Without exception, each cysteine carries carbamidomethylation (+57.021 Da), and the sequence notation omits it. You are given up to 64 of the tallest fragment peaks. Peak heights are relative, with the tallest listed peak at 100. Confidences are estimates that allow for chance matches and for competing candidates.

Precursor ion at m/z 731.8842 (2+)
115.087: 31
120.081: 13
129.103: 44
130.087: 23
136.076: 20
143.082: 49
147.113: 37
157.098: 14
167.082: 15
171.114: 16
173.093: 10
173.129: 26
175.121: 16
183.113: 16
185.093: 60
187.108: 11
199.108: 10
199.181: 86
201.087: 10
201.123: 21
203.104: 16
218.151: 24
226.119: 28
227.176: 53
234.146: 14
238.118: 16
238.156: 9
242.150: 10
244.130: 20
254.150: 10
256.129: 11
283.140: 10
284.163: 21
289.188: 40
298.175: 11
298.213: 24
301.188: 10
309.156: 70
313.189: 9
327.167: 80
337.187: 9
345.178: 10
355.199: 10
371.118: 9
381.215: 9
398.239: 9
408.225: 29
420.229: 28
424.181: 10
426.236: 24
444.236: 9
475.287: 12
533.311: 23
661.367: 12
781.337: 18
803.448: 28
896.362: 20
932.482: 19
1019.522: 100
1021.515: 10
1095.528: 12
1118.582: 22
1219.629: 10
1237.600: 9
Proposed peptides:
#1 AATTVSEAAQLMAAK, very high, 99%
PTMs: none | Theoretical neutral mass: 1461.7497 Da | Explained intensity: 54% | Cleavages seen: 12 of 14 | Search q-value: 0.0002 | Protein's organism: Sordaria macrospora | Order not fixed by the main ion series: none
Ions assigned: [(115.087, "a2+"), (129.103, "y1-H2O+"), (130.087, "y1-NH3+"), (143.082, "b2+"), (147.113, "y1+"), (173.093, "internal AT"), (185.093, "internal TT-H2O"), (187.108, "internal VS"), (201.087, "internal EA"), (201.123, "y2-NH3+"), (203.104, "internal TT"), (218.151, "y2+"), (226.119, "b3-H2O+"), (242.150, "internal QL"), (244.130, "b3+"), (289.188, "y3+"), (313.189, "internal AQL"), (327.167, "b4-H2O+"), (345.178, "b4+"), (420.229, "y4+"), (426.236, "b5-H2O+"), (533.311, "y5+"), (661.367, "y6+"), (803.448, "y8+"), (932.482, "y9+"), (1019.522, "y10+"), (1118.582, "y11+"), (1219.629, "y12+")]

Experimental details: Derived from Sordaria macrospora. Proximity labeling (BioID) with a smaller miniTurboID biotin ligase was tested in the filamentous fungus Sordaria macrospora, using the STRIPAK interactor SCI1 as bait. Strains expressing SCI1-TurboID, SCI1-miniTurboID (complementing a sci1 deletion) or free TurboID (control) were grown in three biological replicates, and biotinylated proteins were enriched and identified by label-free LC-MS. Recorded for this sample: material: mycelium, biotin affinity-enriched proteins; medium: Biomalt maize medium. Proteins were proteolysed with trypsin. Spectrometer: Q Exactive HF. Multiply charged fragments may be listed at their singly charged m/z, since the data were charge-deconvoluted.